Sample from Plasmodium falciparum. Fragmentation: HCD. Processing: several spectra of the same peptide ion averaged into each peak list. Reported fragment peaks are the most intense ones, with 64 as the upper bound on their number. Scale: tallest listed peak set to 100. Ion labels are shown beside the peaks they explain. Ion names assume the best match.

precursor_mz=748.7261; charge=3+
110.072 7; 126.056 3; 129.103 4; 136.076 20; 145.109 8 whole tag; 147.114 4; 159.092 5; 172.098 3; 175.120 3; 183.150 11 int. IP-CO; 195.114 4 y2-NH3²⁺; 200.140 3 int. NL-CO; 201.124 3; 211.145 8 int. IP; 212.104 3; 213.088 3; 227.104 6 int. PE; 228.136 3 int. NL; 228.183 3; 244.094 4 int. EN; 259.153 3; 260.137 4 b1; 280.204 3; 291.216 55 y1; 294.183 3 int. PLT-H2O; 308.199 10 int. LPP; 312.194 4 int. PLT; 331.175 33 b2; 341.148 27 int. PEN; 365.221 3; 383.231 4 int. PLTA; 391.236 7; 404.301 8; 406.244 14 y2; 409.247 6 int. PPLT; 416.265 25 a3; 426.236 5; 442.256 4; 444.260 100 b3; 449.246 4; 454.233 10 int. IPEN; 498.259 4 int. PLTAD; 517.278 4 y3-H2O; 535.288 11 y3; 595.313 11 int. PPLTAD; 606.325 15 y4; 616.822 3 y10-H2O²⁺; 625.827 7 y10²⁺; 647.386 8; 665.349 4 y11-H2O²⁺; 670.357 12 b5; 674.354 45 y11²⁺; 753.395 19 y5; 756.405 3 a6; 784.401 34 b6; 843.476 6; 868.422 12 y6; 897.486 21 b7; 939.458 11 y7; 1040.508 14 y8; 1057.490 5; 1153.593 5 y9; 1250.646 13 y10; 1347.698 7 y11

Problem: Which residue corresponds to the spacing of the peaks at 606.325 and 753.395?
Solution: That is a gap of 147.070, so it matches phenylalanine (F) (residue mass 147.068).

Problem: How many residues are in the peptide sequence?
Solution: It contains 18 residues.

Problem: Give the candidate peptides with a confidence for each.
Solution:
  (itraq4)-DAIPENLPPLTADFAEDK(itraq4) (99%)

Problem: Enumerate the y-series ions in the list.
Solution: y1, y2, y3, y4, y5, y6, y7, y8, y9, y10 and y11.

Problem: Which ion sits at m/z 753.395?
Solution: For m/z 753.395, the assignment is y5: the last 5 residues (FAEDK), charge 1+.

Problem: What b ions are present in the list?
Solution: b1, b2, b3, b5, b6 and b7.